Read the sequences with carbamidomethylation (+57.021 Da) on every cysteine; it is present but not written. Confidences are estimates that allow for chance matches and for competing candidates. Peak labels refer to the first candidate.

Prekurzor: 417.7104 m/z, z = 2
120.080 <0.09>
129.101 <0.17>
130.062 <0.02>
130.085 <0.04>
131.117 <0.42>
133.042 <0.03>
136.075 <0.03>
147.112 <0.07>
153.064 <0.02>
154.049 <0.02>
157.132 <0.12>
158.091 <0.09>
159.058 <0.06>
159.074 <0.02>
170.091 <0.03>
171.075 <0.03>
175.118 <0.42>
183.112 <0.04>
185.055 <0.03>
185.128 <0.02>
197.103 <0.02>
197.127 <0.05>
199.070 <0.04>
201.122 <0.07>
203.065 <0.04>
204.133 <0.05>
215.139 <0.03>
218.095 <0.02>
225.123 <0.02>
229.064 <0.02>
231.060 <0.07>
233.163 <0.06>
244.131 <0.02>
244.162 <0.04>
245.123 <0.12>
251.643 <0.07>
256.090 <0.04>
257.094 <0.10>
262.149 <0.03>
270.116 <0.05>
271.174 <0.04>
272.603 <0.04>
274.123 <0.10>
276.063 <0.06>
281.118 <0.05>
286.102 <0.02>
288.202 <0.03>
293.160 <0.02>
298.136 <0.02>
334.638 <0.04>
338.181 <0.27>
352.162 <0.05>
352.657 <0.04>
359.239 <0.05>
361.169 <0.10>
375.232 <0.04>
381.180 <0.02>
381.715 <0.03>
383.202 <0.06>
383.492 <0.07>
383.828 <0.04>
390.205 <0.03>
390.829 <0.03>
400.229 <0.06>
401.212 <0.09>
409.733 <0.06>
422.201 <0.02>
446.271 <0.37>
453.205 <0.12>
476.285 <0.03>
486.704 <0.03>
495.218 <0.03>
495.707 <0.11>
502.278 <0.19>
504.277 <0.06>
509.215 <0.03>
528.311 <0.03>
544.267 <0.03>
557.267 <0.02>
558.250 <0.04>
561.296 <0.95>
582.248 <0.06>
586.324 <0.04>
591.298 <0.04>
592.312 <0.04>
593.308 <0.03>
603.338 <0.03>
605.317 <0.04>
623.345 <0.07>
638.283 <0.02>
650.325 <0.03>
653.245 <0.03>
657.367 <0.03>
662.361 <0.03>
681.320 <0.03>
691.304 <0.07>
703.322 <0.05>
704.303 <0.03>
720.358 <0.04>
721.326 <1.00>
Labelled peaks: 175.118 [y1 +R], 288.202 [y2 +L], 359.239 [y3 +A], 446.271 [y4 +S], 561.296 [y5 +D], 721.326 [y6 +C], 361.169 [y6 2+], 274.123 [b2 +LC], 158.091 [y1-NH3], 271.174 [y2-NH3], 544.267 [y5-NH3], 703.322 [y6-H2O], 704.303 [y6-NH3], 352.162 [y6-H2O 2+], 352.657 [y6-NH3 2+], 157.132 [int. AL-CO], 159.074 [int. SA], 185.055 [int. DS-H2O], 185.128 [int. AL], 203.065 [int. DS], 276.063 [int. CD], 133.042 [immonium C(cam)]
Proposed peptide: LCDSALR
P(correct): 99%
Other candidates: none found
Mods: only the fixed ones
Formula: C33H59N11O12S
Calculated mass: 833.4065 Da
Bonds covered: 6 of 6
Protein's organism: Caenorhabditis elegans
Measured neutral mass: 833.406 Da
Order taken from the database: none

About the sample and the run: In terms of species, the sample is from Caenorhabditis elegans. The sample: material: embryos; treatment: heat stress (26 °C); extract: GFP-Trap immunoprecipitation. Proteolysis: trypsin. Run on Orbitrap Exploris 480, fragmented with HCD.